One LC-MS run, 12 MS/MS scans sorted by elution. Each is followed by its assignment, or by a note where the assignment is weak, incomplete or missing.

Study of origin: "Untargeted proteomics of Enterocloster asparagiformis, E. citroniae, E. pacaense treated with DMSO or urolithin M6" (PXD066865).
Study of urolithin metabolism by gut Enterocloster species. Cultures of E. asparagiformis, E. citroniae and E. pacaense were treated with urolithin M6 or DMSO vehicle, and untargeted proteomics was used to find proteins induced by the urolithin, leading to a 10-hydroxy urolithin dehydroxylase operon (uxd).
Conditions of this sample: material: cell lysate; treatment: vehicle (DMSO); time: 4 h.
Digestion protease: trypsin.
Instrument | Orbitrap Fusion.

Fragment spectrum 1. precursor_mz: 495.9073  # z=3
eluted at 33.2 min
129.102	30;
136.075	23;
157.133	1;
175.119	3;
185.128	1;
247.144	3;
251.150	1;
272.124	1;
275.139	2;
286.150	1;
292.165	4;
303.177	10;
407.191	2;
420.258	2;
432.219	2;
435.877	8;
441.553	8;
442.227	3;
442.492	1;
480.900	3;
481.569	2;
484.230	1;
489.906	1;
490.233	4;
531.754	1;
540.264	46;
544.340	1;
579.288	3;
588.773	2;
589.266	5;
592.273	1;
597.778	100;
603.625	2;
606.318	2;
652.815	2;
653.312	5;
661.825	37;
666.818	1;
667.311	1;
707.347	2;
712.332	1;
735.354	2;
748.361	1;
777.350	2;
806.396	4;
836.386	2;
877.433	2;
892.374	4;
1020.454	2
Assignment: YKDSREQFEQR
Conf.: 0.99
Matched intensity: 77%
Backbone bonds with an ion: 9 of 10
Residues the ladder does not order: S4-R5
Peak labels: y1 at 175.12, y2 at 303.18, y3 at 432.22, y4 at 579.29, y5 at 707.35, y6 at 836.39, y8^2 at 540.26, y9^2 at 597.78, y10^2 at 661.83, y10^3 at 441.55, b2 at 292.17, b3 at 407.19, b9^2 at 592.27, y2-17 at 286.15, y8-17^2 at 531.75, y9-18^2 at 588.77, y9-17^2 at 589.27, y10-18^2 at 652.82, y10-17^2 at 653.31, b2-17 at 275.14, parent-18^3 at 489.91, parent-17^3 at 490.23, immonium Y at 136.08

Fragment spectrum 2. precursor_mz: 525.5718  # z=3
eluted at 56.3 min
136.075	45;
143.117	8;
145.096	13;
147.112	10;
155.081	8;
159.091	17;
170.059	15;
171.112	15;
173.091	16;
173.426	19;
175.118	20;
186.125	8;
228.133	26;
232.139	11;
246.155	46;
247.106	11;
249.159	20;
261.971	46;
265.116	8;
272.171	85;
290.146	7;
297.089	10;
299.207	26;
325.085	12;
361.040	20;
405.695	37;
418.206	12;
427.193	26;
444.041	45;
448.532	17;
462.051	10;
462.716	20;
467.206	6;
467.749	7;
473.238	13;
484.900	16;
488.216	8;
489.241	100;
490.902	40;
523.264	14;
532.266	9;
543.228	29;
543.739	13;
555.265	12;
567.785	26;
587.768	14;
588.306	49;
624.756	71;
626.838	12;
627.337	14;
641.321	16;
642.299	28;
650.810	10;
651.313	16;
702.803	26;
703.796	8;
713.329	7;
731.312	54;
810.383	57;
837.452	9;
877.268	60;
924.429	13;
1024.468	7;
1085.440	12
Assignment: LGGVYC[+58.0055]NPASHGEGR
Conf.: 0.90
Peak labels: y1 at 175.12, y2 at 232.14, y4 at 418.21, y5 at 555.27, y6 at 642.30, y7 at 713.33, y8 at 810.38, y8^2 at 405.70, y9 at 924.43, y9^2 at 462.72, y10 at 1085.44, y10^2 at 543.23, y11^2 at 624.76, y13^2 at 702.80, y14^2 at 731.31, b2 at 171.11, b3 at 228.13, a2 at 143.12, immonium Y at 136.08

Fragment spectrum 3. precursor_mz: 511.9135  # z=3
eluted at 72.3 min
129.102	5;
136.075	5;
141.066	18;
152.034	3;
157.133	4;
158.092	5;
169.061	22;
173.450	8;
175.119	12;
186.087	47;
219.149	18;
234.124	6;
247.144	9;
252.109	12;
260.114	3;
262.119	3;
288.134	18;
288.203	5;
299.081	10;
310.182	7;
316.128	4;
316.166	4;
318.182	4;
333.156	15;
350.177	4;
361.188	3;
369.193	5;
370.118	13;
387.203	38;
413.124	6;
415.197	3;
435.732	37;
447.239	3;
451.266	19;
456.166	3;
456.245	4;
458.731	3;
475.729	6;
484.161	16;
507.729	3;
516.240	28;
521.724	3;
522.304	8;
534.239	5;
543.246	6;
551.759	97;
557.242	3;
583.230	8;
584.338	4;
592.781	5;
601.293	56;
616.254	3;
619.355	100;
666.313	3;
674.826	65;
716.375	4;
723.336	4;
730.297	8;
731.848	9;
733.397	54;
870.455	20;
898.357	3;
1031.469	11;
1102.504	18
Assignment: ANFVAC[+58.0055]HNPAYIR
Conf.: 0.90
Organism: [Clostridium] asparagiforme
Peak labels: y1 at 175.12, y2 at 288.20, y3 at 451.27, y4 at 522.30, y5 at 619.36, y5^2 at 310.18, y6 at 733.40, y7 at 870.46, y7^2 at 435.73, y8 at 1031.47, y8^2 at 516.24, y9 at 1102.50, y9^2 at 551.76, y10^2 at 601.29, y11^2 at 674.83, y12^2 at 731.85, b2 at 186.09, b3 at 333.16, y6-17 at 716.38, y8-17^2 at 507.73, y9-17^2 at 543.25, y10-17^2 at 592.78, y11-17^2 at 666.31, y12-17^2 at 723.34, b2-17 at 169.06, b3-17 at 316.13, b4-17 at 415.20, b8-17 at 898.36, a2 at 158.09, int. FV-28 at 219.15, int. NF-28 at 234.12, int. FV at 247.14, int. HN at 252.11, int. NF at 262.12, int. C[+58.0055]H at 299.08, int. FVA at 318.18, int. NFV at 361.19, int. AC[+58.0055]H at 370.12, int. C[+58.0055]HN at 413.12, int. AC[+58.0055]HN at 484.16, immonium Y at 136.08

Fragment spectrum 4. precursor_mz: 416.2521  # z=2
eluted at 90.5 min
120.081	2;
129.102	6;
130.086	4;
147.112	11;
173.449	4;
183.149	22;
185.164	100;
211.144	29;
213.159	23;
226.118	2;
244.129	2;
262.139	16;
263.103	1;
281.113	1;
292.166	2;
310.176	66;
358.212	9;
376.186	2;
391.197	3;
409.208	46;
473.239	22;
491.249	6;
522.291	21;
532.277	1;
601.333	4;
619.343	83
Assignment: LVPLFDK
Conf.: 0.99
Matched intensity: 97%
Backbone bonds with an ion: 5 of 6
Residues the ladder does not order: L1-V2
Peak labels: y1 at 147.11, y2 at 262.14, y3 at 409.21, y4 at 522.29, y5 at 619.34, y5^2 at 310.18, b2 at 213.16, y1-18 at 129.10, y1-17 at 130.09, y2-18 at 244.13, y3-18 at 391.20, y5-18 at 601.33, a2 at 185.16, int. PL-28 at 183.15, int. PL at 211.14, int. FD at 263.10, int. PLF at 358.21, int. LFD at 376.19, int. PLFD at 473.24, immonium F at 120.08

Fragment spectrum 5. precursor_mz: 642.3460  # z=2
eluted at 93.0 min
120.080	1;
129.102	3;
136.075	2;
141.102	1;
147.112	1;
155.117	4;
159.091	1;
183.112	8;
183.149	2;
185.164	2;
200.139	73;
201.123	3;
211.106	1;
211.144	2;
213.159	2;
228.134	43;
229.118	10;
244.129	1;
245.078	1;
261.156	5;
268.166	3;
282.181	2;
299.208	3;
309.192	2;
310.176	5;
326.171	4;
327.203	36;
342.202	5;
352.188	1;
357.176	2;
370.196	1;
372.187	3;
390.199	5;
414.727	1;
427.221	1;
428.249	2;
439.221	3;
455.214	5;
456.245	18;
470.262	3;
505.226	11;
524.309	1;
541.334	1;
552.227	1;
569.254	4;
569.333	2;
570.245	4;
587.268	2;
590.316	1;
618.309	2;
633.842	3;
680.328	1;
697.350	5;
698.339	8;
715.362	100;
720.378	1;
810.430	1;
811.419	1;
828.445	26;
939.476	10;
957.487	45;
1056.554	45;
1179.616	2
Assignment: NLVEIPIDENK
Conf.: 0.99
Matched intensity: 91%
Backbone bonds with an ion: 9 of 10
Organism: [Clostridium] asparagiforme
Residues the ladder does not order: N1-L2
Peak labels: y1 at 147.11, y2 at 261.16, y3 at 390.20, y4 at 505.23, y5 at 618.31, y6 at 715.36, y7 at 828.45, y7^2 at 414.73, y8 at 957.49, y9 at 1056.55, b2 at 228.13, b3 at 327.20, b4 at 456.25, b5 at 569.33, y1-18 at 129.10, y2-17 at 244.13, y3-18 at 372.19, y6-18 at 697.35, y6-17 at 698.34, y7-18 at 810.43, y7-17 at 811.42, y8-18 at 939.48, b2-17 at 211.11, b3-18 at 309.19, b3-17 at 310.18, b4-17 at 439.22, a2 at 200.14, a3 at 299.21, a4 at 428.25, a5 at 541.33, int. IP-28 at 183.15, int. LV-28 at 185.16, int. VE-28 at 201.12, int. IP at 211.14, int. LV at 213.16, int. VE at 229.12, int. DE at 245.08, int. PID at 326.17, int. LVE at 342.20, int. PIDE at 455.21, int. PIDEN at 569.25

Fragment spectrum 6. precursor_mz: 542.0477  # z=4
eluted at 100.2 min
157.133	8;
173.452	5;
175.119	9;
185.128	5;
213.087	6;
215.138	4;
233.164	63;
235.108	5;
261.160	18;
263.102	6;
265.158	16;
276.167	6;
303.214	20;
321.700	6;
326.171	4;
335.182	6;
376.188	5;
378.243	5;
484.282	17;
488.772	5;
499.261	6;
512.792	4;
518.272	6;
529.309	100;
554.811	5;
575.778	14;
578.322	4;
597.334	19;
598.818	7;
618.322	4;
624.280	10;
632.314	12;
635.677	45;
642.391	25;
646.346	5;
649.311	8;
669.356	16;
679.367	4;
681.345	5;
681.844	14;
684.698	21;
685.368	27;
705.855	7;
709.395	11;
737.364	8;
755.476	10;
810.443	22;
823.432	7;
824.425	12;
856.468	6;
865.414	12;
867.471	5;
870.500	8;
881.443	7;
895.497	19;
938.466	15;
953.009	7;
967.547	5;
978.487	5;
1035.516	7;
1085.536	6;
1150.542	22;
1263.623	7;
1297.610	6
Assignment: IFDGLGRPIDGGPDILPEKR
Conf.: 0.99
Matched intensity: 63%
Backbone bonds with an ion: 16 of 19
Organism: [Clostridium] asparagiforme
Residues the ladder does not order: G6-P8, D10-G11
Peak labels: y1 at 175.12, y2 at 303.21, y4 at 529.31, y4^2 at 265.16, y5 at 642.39, y5^2 at 321.70, y6 at 755.48, y6^2 at 378.24, y7 at 870.50, y8 at 967.55, y8^2 at 484.28, y9^2 at 512.79, y11^2 at 598.82, y15^2 at 810.44, y16^3 at 578.32, y17^2 at 895.50, y17^3 at 597.33, y18^2 at 953.01, y18^3 at 635.68, y19^3 at 684.70, b2 at 261.16, b3 at 376.19, b8 at 856.47, b14^2 at 705.86, b17^2 at 867.47, y12-18^2 at 646.35, a2 at 233.16, int. PD at 213.09, int. FD-28 at 235.11, int. FD at 263.10, int. PID at 326.17

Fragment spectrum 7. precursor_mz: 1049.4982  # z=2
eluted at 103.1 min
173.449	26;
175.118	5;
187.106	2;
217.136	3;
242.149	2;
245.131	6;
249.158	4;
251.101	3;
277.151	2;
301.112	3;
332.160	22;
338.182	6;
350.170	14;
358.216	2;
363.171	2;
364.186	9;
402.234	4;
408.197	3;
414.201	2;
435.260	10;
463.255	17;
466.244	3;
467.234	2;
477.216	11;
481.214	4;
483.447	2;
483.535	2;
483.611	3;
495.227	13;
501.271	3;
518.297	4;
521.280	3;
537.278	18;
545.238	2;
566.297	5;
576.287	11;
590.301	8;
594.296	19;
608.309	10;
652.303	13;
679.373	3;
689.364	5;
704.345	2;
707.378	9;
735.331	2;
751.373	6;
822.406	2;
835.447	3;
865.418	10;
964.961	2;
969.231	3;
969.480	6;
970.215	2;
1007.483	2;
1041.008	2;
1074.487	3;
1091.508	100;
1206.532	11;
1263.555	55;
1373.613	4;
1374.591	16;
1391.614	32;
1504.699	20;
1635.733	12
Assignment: VSYIMIQGDPENVDAQYR
Conf.: 0.99
Matched intensity: 80%
Backbone bonds with an ion: 15 of 17
Organism: Enterocloster citroniae
Residues the ladder does not order: V1-S2, P10-E11
Peak labels: y1 at 175.12, y2 at 338.18, y3 at 466.24, y4 at 537.28, y5 at 652.30, y6 at 751.37, y7 at 865.42, y9 at 1091.51, y10 at 1206.53, y11 at 1263.56, y12 at 1391.61, y13 at 1504.70, y14 at 1635.73, b2 at 187.11, b3 at 350.17, b4 at 463.26, b5 at 594.30, b6 at 707.38, b9 at 1007.48, y9-17 at 1074.49, y12-18 at 1373.61, y12-17 at 1374.59, b3-18 at 332.16, b5-18 at 576.29, b6-18 at 689.36, a4 at 435.26, a5 at 566.30, int. IM-28 at 217.14, int. IQ at 242.15, int. IM at 245.13, int. SY at 251.10, int. QGD at 301.11, int. IMI at 358.22, int. SYI at 364.19, int. YIM at 408.20, int. IQGD at 414.20, int. SYIM at 495.23, int. YIMI at 521.28

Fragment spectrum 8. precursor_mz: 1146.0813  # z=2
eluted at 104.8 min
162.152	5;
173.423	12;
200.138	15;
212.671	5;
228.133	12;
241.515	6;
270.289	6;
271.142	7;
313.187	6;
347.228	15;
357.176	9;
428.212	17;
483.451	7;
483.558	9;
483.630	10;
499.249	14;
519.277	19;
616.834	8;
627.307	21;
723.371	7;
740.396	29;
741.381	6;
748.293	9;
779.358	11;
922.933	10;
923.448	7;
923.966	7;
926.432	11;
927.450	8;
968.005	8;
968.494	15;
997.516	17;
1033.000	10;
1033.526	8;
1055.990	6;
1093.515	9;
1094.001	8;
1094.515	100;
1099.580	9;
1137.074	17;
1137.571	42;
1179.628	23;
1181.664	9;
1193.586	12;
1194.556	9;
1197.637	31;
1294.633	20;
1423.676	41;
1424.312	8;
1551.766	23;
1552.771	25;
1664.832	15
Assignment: NIEAAQLKETVPAFC[+58.0055]VGDTVK
Conf.: 0.90
Organism: Enterocloster citroniae
Peak labels: y3 at 347.23, y5 at 519.28, y7 at 779.36, y8 at 926.43, y10 at 1094.52, y11 at 1193.59, y12 at 1294.63, y13 at 1423.68, y14 at 1551.77, y15 at 1664.83, y18^2 at 968.01, b2 at 228.13, b3 at 357.18, b4 at 428.21, b5 at 499.25, b6 at 627.31, b7 at 740.40, b9 at 997.52, b11 at 1197.64, y17-17^2 at 923.97, b7-17 at 723.37, b11-18 at 1179.63, a2 at 200.14, parent-18^2 at 1137.07, parent-17^2 at 1137.57, int. AQL at 313.19, y14 iso1 at 1552.77

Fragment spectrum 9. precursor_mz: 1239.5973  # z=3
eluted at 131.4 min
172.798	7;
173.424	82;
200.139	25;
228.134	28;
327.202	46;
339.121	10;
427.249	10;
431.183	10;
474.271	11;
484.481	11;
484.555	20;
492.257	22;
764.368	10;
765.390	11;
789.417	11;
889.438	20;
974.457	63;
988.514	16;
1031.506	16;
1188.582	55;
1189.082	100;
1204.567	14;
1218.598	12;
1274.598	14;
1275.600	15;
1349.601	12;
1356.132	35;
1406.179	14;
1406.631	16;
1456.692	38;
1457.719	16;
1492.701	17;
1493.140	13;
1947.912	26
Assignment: NIVFSSSATVYGDPAFIPITEEC[+58.0055]PKGDITNPYGR
Conf.: 0.60
Peak labels: y4 at 492.26, y17 at 1947.91, y17^2 at 974.46, y21^2 at 1188.58, y23^2 at 1274.60, y24^2 at 1356.13, b2 at 228.13, b3 at 327.20, b4 at 474.27, b9-18 at 889.44, b10-18 at 988.51, b15-17 at 1492.70, a2 at 200.14, y21^2 iso1 at 1189.08

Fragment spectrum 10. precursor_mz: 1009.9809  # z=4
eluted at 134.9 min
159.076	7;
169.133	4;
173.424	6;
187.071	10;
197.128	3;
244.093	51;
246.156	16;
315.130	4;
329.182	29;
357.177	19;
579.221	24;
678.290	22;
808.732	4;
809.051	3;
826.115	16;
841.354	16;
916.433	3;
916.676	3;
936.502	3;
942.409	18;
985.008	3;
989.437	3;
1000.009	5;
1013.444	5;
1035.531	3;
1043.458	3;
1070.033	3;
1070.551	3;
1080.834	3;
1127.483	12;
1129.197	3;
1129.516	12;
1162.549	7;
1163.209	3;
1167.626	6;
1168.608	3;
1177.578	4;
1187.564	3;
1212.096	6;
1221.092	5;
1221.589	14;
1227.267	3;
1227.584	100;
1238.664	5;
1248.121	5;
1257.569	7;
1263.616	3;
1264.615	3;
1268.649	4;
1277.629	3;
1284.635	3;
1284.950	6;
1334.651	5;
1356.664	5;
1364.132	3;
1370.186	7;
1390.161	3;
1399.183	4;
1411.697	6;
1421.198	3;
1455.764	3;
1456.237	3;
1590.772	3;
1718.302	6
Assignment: DAGIPVVFINREPDVAEEERWASESINATYVGC[+58.0055]DAR
Conf.: 0.90
Organism: Enterocloster citroniae
Peak labels: y2 at 246.16, y5 at 579.22, y6 at 678.29, y7 at 841.35, y8 at 942.41, y9 at 1013.44, y10 at 1127.48, y18^2 at 1043.46, y22^2 at 1257.57, y29^3 at 1129.20, y32^3 at 1227.58, b2 at 187.07, b3 at 244.09, b4 at 357.18, b21^2 at 1212.10, b25^2 at 1399.18, b25-18^2 at 1390.16, a2 at 159.08, a4 at 329.18, int. PV-28 at 169.13, int. PV at 197.13

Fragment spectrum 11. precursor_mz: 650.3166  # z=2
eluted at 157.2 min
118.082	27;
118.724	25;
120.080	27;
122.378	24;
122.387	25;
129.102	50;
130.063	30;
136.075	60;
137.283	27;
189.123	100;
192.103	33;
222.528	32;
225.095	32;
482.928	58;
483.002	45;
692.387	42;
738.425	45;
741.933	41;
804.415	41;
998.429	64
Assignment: YQELYDWLIG
Conf.: 0.60
Peak labels: y2 at 189.12, b7 at 998.43, immonium Y at 136.08

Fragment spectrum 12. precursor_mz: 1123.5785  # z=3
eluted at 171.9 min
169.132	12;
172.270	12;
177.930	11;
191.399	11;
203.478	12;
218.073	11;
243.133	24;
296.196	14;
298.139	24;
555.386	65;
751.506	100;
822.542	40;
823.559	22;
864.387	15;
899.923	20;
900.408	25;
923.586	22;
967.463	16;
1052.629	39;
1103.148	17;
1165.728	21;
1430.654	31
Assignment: YGIPTAAYETFDTPEAALEYLETAPVPVVLK
Conf.: 0.60
Peak labels: y5 at 555.39, y7 at 751.51, y8 at 822.54, y9 at 923.59, y10 at 1052.63, y11 at 1165.73, b13 at 1430.65, int. LE at 243.13, int. VPV at 296.20, int. PEA at 298.14